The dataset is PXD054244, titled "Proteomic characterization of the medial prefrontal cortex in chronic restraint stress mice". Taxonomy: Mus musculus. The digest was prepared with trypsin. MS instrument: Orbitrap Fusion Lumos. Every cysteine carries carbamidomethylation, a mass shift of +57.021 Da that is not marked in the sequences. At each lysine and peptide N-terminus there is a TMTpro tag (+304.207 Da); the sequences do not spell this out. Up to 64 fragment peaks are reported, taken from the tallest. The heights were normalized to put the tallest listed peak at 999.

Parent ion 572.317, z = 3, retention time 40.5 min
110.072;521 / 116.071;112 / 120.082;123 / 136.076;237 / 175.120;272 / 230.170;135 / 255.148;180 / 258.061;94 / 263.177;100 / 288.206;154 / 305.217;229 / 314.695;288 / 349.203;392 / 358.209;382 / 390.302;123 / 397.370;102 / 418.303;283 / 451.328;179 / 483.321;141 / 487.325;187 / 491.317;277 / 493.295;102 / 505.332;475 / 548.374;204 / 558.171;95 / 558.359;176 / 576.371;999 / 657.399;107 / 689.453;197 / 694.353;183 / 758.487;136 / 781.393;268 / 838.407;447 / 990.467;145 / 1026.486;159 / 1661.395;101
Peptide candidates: {"LSALSTGSNEYLR": "almost certain"}
Mods: only the fixed ones | Monoisotopic mass: 1713.9222 Da | Backbone bonds with an ion: 9 of 12 | Source protein: Mitogen-activated protein kinase kinase kinase 5 (Map3k5, O35099) | Protein positions: 958-970 | Protein's organism: Mus musculus | Precursor neutral mass: 1713.929 Da
Peaks accounted for:
| m/z | ion |
|---|---|
| 136.08 | Y immonium |
| 175.12 | y1 |
| 288.21 | y2 |
| 305.22 | intact tag |
| 390.30 | a1 |
| 418.30 | b1 |
| 487.33 | b2-H2O |
| 505.33 | b2 |
| 548.37 | a3 |
| 558.36 | b3-H2O |
| 576.37 | b3 |
| 689.45 | b4 |
| 694.35 | y5 |
| 758.49 | b5-H2O |
| 781.39 | y6 |
| 838.41 | y7 |
| 1026.49 | y9 |